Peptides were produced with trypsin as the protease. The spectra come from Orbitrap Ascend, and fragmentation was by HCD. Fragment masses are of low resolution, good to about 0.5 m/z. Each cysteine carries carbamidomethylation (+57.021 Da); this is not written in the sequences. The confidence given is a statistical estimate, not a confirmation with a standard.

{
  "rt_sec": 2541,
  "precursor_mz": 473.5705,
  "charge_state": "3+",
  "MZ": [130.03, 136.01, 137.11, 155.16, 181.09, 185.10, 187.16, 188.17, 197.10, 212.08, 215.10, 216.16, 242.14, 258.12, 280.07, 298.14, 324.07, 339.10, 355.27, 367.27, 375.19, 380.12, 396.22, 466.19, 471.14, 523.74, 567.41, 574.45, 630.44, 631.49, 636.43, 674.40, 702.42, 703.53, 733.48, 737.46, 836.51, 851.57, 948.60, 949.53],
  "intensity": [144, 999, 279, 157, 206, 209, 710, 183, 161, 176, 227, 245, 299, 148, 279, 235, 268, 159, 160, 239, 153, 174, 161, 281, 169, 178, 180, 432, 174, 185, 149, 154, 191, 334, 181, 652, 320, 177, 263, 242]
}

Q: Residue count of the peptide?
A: Residues: 11.

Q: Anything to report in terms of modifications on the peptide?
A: Yes, report a heavy SILAC label on R9 and a heavy SILAC label on K11.

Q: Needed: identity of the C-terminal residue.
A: Lysine, i.e. K.

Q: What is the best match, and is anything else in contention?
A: YCFPNYVGR(+10)PK(+8)
Probability correct: 0.98

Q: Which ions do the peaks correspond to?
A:
136.01  imm Y
737.46  y6
574.45  y5
324.07  b2
948.60  y8
851.57  y7
471.14  b3
155.16  y1